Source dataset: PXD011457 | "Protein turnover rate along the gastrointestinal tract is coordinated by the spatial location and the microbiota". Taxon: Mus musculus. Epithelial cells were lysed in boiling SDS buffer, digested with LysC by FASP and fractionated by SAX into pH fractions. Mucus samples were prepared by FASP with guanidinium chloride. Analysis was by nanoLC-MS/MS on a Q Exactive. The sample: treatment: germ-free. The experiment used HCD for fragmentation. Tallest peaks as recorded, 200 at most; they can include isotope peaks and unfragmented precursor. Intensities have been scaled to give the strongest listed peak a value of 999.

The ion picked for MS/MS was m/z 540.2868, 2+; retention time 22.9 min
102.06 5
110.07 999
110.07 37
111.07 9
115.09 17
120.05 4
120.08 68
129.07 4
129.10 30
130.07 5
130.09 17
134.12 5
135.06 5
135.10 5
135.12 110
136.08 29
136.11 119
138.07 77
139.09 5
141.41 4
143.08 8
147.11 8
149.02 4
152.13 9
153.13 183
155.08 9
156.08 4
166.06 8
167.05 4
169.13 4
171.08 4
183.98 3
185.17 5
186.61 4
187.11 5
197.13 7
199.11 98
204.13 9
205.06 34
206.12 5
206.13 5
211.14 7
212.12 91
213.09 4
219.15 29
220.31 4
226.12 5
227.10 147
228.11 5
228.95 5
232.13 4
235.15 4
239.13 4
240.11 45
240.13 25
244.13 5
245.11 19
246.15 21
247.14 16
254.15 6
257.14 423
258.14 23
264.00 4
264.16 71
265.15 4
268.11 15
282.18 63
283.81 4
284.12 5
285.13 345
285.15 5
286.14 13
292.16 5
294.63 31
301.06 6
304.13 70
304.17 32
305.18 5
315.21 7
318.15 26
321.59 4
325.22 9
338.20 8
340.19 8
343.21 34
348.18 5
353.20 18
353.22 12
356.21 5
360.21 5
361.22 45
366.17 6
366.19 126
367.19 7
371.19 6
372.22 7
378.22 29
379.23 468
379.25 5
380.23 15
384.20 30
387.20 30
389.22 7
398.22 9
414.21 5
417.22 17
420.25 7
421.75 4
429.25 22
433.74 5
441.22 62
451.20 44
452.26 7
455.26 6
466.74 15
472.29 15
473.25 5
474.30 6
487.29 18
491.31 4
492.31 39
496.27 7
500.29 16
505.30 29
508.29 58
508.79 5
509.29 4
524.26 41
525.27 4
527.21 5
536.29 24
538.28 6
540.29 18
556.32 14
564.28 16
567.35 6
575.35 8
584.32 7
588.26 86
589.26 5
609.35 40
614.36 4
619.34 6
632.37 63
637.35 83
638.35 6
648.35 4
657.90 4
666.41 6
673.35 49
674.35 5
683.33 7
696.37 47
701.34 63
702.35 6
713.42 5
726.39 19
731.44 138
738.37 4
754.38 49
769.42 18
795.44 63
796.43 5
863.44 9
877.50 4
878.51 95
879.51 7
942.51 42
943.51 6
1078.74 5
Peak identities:
mz,ion
153.13,y1
282.18,y2
379.23,y3
492.31,y4
696.37,y6
795.44,y7
398.22,y7²⁺
942.51,y8
285.13,b2
384.20,b3
441.22,b4
588.26,b5
294.63,b5²⁺
701.34,b6
135.12,y1-H2O
136.11,y1-NH3
264.16,y2-H2O
361.22,y3-H2O
474.30,y4-H2O
575.35,y5-CH4SO
632.37,y6-CH4SO
731.44,y7-CH4SO
389.22,y7-H2O²⁺
878.51,y8-CH4SO
366.19,b3-H2O
524.26,b5-CH4SO
637.35,b6-CH4SO
683.33,b6-H2O
863.44,b8-CH4SO
257.14,a2
356.21,a3
673.35,a6
508.29,precursor-CH4SO²⁺
540.29,precursor²⁺
199.11,internal-PE-CO
205.06,internal-GM[+15.9949]
211.14,internal-LP
219.15,internal-FV-CO
227.10,internal-PE
247.14,internal-FV
304.13,internal-VGM[+15.9949]
304.17,internal-FVG
318.15,internal-GM[+15.9949]L
340.19,internal-LPE
417.22,internal-VGM[+15.9949]L
451.20,internal-FVGM[+15.9949]
102.06,immonium E
110.07,immonium H
120.08,immonium F
111.07,immonium H 13C
228.11,internal-PE 13C
258.14,a2 13C
286.14,b2 13C
367.19,b3-H2O 13C
380.23,y3 13C
508.79,precursor-CH4SO²⁺ 13C
509.29,precursor-CH4SO²⁺ 13C2
525.27,b5-CH4SO 13C
589.26,b5 13C
638.35,b6-CH4SO 13C
674.35,a6 13C
702.35,b6 13C
879.51,y8-CH4SO 13C
943.51,y8 13C
Best match: HFVGM[+15.9949]LPEK[+6.0201] - 99%
Mods: oxidation on M5 and a heavy SILAC label on K9
Formula: C43[13C]6H76N12O13S
Explained intensity: 79%
Cleavages seen: 8 of 8
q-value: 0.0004
Protein: Destrin (Dstn, Q9R0P5)
Position in protein: 70-78
Organism: Mus musculus
Observed mass: 1078.559 Da